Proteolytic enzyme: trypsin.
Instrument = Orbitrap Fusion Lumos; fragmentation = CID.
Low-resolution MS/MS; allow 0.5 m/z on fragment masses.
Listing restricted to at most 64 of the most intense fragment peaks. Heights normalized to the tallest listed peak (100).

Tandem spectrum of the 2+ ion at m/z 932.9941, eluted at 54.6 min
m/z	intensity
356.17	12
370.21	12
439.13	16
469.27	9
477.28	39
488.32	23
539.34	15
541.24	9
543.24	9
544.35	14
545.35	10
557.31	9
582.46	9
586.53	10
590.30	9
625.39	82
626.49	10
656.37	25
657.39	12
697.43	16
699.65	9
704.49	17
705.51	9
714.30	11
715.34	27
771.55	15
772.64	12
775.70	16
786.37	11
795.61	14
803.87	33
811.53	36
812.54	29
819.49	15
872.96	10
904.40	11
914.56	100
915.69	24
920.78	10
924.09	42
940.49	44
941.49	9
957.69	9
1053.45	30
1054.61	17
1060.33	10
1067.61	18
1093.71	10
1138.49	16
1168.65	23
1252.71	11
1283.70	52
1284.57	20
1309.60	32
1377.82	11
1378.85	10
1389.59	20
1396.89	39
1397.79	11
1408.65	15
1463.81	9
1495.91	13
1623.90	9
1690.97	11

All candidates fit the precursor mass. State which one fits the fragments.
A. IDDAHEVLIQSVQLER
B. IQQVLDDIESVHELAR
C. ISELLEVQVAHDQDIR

B fits best.

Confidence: very strong, 99%
Peak annotations:
  488.32 y4
  625.39 y5 +H
  811.53 y7 +SV
  940.49 y8 +E
  1168.65 y10 +DI
  1283.70 y11 +D
  1396.89 y12 +L
  1495.91 y13 +V
  1623.90 y14 +Q
  370.21 b3 +IQQ
  469.27 b4 +V
  582.46 b5 +L
  697.43 b6 +D
  1377.82 b12
  1690.97 b15 +ELA
  924.09 prec-H2O++
  626.49 y5 isotope
  941.49 y8 isotope
  1284.57 y11 isotope
  1378.85 b12 isotope
  1397.79 y12 isotope